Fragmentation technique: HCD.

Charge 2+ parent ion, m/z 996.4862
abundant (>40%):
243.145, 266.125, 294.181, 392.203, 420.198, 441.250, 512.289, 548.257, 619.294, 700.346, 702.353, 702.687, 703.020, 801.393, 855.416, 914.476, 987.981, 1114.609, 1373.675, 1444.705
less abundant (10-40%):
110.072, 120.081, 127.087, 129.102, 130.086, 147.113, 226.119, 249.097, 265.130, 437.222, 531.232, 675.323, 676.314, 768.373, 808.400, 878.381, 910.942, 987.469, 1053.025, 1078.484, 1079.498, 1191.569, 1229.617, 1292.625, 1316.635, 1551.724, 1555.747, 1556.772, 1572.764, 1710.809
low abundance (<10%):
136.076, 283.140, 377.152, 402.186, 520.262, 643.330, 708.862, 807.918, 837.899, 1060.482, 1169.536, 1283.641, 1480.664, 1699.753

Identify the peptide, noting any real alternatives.
GPQHQAGSDSLLTGMAFFK
Match probability: 99%

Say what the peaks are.
110.07 immonium H | 120.08 immonium F | 127.09 a2 | 129.10 y1-H2O | 130.09 y1-NH3 | 147.11 y1 | 226.12 int(PQ) | 265.13 b3-H2O | 266.13 int(QH) | 283.14 b3 | 294.18 y2 | 392.20 a4 | 402.19 b4-H2O | 420.20 b4 | 441.25 y3 | 512.29 y4 | 520.26 a5 | 531.23 b5-NH3 | 548.26 b5 | 619.29 b6 | 643.33 y5 | 675.32 b14++ | 676.31 b7 | 700.35 y6 | 801.39 y7 | 855.42 y16++ | 878.38 b9 | 910.94 y17-NH3++ | 914.48 y8 | 987.47 precursor-H2O++ | 987.98 precursor-NH3++ | 1060.48 b11-H2O | 1078.48 b11 | 1114.61 y10 | 1191.57 b12 | 1229.62 y11 | 1292.63 b13 | 1316.64 y12 | 1373.68 y13 | 1444.71 y14 | 1480.66 b15 | 1551.72 b16 | 1555.75 y15-NH3 | 1572.76 y15

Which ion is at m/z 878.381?
m/z 878.381 = b9; the first 9 residues (GPQHQAGSD), charge 1+.

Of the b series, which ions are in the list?
b3, b4, b5, b6, b7, b9, b11, b12, b13, b14, b15 and b16.